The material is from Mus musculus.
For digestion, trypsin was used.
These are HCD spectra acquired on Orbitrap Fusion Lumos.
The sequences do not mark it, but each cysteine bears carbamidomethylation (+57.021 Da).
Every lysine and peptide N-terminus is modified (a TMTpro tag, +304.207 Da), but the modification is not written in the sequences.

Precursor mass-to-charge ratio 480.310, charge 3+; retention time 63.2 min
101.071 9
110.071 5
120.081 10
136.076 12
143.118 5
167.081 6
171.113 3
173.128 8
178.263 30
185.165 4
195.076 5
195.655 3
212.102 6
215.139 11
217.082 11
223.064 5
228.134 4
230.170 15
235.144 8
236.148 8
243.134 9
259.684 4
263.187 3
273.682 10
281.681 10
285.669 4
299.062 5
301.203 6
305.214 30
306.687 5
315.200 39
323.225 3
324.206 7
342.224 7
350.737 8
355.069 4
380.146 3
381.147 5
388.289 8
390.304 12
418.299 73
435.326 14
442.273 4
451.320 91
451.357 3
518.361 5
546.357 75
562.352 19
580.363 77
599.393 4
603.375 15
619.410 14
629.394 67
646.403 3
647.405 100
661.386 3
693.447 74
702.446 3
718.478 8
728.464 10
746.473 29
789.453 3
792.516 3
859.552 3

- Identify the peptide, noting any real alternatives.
  LQTVLEK (secure)

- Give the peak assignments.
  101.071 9 Imm-Q
110.071 5 unknown
120.081 10 unknown
136.076 12 unknown
143.118 5 unknown
167.081 6 unknown
171.113 3 unknown
173.128 8 unknown
178.263 30 unknown
185.165 4 unknown
195.076 5 unknown
195.655 3 unknown
212.102 6 unknown
215.139 11 int. LE-CO
217.082 11 unknown
223.064 5 unknown
228.134 4 unknown
230.170 15 unknown
235.144 8 unknown
236.148 8 unknown
243.134 9 int. LE
259.684 4 unknown
263.187 3 unknown
273.682 10 unknown
281.681 10 y2-H2O²⁺
285.669 4 unknown
299.062 5 unknown
301.203 6 unknown
305.214 30 cleaved tag
306.687 5 unknown
315.200 39 unknown
323.225 3 unknown
324.206 7 unknown
342.224 7 unknown
350.737 8 unknown
355.069 4 unknown
380.146 3 unknown
381.147 5 unknown
388.289 8 unknown
390.304 12 a1
418.299 73 b1
435.326 14 unknown
442.273 4 unknown
451.320 91 y1
451.357 3 unknown
518.361 5 a2
546.357 75 b2
562.352 19 y2-H2O
580.363 77 y2
599.393 4 unknown
603.375 15 unknown
619.410 14 a3
629.394 67 b3-H2O
646.403 3 unknown
647.405 100 b3
661.386 3 unknown
693.447 74 y3
702.446 3 unknown
718.478 8 a4
728.464 10 b4-H2O
746.473 29 b4
789.453 3 unknown
792.516 3 y4
859.552 3 b5

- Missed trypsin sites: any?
  Count: 0.

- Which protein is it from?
  Alpha-parvin (Parva, Q9EPC1), residues 157 to 163.